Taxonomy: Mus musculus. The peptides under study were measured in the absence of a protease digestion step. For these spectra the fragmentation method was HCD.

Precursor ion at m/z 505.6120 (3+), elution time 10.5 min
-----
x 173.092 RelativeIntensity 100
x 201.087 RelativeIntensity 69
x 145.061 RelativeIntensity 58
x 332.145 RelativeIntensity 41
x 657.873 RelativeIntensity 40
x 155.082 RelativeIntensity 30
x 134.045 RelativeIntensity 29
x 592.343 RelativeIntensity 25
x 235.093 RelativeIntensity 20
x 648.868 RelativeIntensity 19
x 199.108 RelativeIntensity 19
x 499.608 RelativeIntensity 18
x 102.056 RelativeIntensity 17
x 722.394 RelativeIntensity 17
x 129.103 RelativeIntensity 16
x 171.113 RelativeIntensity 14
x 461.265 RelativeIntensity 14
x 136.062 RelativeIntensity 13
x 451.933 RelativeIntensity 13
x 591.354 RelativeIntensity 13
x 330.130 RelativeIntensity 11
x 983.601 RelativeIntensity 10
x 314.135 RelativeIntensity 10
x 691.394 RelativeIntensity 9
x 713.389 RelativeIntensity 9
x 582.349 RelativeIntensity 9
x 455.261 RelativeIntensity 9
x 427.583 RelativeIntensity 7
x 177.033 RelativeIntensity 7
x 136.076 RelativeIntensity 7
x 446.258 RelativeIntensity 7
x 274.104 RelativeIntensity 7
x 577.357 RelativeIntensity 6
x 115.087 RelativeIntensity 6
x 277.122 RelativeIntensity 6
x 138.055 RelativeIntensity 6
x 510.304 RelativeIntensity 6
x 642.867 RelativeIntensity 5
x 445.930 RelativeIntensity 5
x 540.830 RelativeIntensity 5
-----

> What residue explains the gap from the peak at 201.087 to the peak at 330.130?
The spacing comes out at 129.043. That corresponds to glutamate (E), residue mass 129.043.

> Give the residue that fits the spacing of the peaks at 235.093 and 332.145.
A gap of 97.052 fits proline (P), residue mass 97.053.

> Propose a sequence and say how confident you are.
AEEVKRLKTQPTD
Probability correct: 0.99

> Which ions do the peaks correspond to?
{"imm. E": 102.056, "y1": 134.045, "int(PT-CO)": 171.113, "a2": 173.092, "int(PT)": 199.108, "b2": 201.087, "y2": 235.093, "y3-H2O": 314.135, "b3": 330.130, "y3": 332.145, "int(KTQP)": 455.261, "precursor-H2O³⁺": 499.608, "b10²⁺": 592.343, "y11-H2O²⁺": 648.868, "y11²⁺": 657.873, "b12²⁺": 691.394, "b6": 713.389, "y12²⁺": 722.394}

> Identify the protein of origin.
Acyl-CoA-binding protein (Dbi, P31786), residues 10 to 22.

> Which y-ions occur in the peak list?
y1, y2, y3, y11 and y12.

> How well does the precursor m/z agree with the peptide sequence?
From the calculated m/z, 505.6106, an error of +2.7 ppm follows.

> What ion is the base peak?
Identity of m/z 173.092: a2 - the first 2 residues (AE), charge 1+, minus CO.